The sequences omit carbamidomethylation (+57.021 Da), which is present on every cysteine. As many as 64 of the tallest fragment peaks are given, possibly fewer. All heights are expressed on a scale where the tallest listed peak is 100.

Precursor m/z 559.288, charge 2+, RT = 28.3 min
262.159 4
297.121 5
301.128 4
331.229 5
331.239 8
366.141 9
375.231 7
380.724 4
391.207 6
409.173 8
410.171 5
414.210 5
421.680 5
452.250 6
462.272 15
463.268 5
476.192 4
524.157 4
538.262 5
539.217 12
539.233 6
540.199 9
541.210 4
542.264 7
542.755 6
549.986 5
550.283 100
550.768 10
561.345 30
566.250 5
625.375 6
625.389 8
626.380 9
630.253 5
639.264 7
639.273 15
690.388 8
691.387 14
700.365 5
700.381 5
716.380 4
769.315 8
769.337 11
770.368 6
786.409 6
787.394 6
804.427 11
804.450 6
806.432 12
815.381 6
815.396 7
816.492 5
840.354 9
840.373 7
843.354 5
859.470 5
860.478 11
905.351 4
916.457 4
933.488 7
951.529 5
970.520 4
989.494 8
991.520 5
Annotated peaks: precursor-H2O^2 at 550.283, y5 at 561.345, b6-NH3 at 639.273, y4 at 462.272, b5-H2O at 539.217, y7 at 804.427, b7-H2O at 769.337, precursor-NH3^2 at 550.768, b5-NH3 at 540.199, y9 at 989.494, y6 at 690.388, b8-H2O at 840.373, y7-NH3 at 787.394, y7-H2O at 786.409, y3 at 331.229, b4-H2O at 410.171, b3-NH3 at 297.121
Suggested sequence: QGQNEVMALK
Probability correct: 99%
Not ruled out: none
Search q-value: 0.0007 | Organism: Candidatus Lokiarchaeum | Observed mass: 1116.561 Da | Order not fixed by the main ion series: G2-Q3, A8-K10

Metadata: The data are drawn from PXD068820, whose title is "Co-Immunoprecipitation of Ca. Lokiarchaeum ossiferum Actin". The material is from Candidatus Lokiarchaeum ossiferum. The sample: material: formaldehyde-crosslinked cell lysate; treatment: IgG beads (control); extract: immunoprecipitation, on-bead digest. The peptides come from proteins digested with trypsin. What were the spectra measured on? timsTOF HT.